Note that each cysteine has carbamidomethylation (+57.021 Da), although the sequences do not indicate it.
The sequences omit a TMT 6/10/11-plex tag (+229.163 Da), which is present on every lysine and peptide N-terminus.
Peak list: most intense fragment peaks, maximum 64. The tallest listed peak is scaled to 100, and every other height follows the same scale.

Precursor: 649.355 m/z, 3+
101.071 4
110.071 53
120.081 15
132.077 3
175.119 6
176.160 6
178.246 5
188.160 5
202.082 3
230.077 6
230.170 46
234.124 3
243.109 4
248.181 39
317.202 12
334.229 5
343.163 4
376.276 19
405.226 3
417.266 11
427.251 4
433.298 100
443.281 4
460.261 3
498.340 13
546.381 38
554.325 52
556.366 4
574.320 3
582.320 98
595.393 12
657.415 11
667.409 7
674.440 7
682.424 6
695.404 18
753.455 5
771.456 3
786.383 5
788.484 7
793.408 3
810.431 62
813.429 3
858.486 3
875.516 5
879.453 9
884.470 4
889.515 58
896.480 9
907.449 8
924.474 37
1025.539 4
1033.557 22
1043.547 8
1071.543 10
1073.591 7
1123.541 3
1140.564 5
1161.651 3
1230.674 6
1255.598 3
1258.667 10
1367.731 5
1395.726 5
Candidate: SQHLDNFSNQIGK
Chance of being right: 0.99
Alternative assignments: none in contention
Mods: only the fixed ones; Formula: C79[13C]8H138N22[15N]2O26; Source protein: Coagulation factor V (F5, P12259); Position in protein: 377-389; Organism: Homo sapiens; Measured neutral mass: 1945.043 Da; Order not fixed by the main ion series: Q2-H3
Labelled peaks: 376.28 = y1 +K; 433.30 = y2 +G; 546.38 = y3 +I; 674.44 = y4 +Q; 788.48 = y5 +N; 875.52 = y6 +S; 317.20 = b1 +S; 582.32 = b3 +QH; 695.40 = b4 +L; 810.43 = b5 +D; 924.47 = b6 +N; 1071.54 = b7 +F; 657.42 = y4-NH3; 771.46 = y5-NH3; 858.49 = y6-NH3; 427.25 = b2-H2O; 793.41 = b5-NH3; 907.45 = b6-NH3; 1140.56 = b8-H2O; 1255.60 = b9-NH3; 417.27 = a2; 554.33 = a3; 667.41 = a4; 896.48 = a6; 1043.55 = a7; 202.08 = internal SN; 230.08 = internal DN; 243.11 = internal NQ; 343.16 = internal LDN; 101.07 = immonium Q; 110.07 = immonium H; 120.08 = immonium F; 230.17 = intact tag

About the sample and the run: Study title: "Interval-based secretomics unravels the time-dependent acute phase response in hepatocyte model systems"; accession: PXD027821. Sample organism: Homo sapiens. Sample details: material: secretome (cell culture supernatant). Enzyme used for proteolysis: trypsin. Source instrument: Q Exactive.